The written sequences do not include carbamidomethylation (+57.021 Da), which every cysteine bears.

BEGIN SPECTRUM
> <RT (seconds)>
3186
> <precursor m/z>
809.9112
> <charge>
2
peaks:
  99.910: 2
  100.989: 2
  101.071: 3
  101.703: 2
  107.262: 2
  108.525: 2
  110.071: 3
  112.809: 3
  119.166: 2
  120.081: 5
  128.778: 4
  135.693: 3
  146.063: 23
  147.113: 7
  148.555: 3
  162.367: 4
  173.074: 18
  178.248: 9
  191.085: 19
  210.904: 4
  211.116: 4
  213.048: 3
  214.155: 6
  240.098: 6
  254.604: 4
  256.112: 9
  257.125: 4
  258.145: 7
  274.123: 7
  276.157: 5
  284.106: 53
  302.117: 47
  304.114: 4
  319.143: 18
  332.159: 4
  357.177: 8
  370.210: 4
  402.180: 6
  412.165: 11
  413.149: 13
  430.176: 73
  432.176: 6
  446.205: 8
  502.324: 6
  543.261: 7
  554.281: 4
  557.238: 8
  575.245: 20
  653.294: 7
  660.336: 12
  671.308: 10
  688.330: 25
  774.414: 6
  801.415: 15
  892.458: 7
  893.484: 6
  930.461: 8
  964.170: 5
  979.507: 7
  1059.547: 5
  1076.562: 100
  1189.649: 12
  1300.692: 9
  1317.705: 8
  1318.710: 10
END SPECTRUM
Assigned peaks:
  101.07 imm(Q)
  120.08 imm(F)
  146.06 a1
  147.11 y1
  257.13 internal QQ
  258.15 y2-18
  274.12 a2
  276.16 y2
  284.11 b2-18
  302.12 b2
  332.16 internal PSF
  357.18 internal NEL
  370.21 internal QQI
  402.18 a3
  412.17 b3-18
  413.15 b3-17
  430.18 b3
  446.21 internal PSFN
  502.32 y4
  543.26 b4
  575.25 internal PSFNE
  688.33 internal PSFNEL
  979.51 y8
  1076.56 y9
  1189.65 y10
  1300.69 y11-17
  1317.71 y11
  1318.71 y11+i
Peptide candidates:
1. (+42.01)-MQQIPSFNELIEK (99%)
Modified residues: acetylation on the N-terminus
Formula: C72H115N17O23S
Monoisotopic mass: 1617.8072 Da
Error: +0.4 ppm
Backbone bonds with an ion: 7 of 12
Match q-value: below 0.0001
Measured neutral mass: 1617.808 Da
Order not fixed by the main ion series: M1-Q2, S6-E9

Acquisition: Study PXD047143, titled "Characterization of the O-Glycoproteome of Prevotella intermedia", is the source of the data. The sample derives from Prevotella intermedia ATCC 25611 = DSM 20706. The sample: strain: ATCC 25611. Enzymatic digestion was performed using trypsin. Note that the instrument was Orbitrap Fusion Lumos.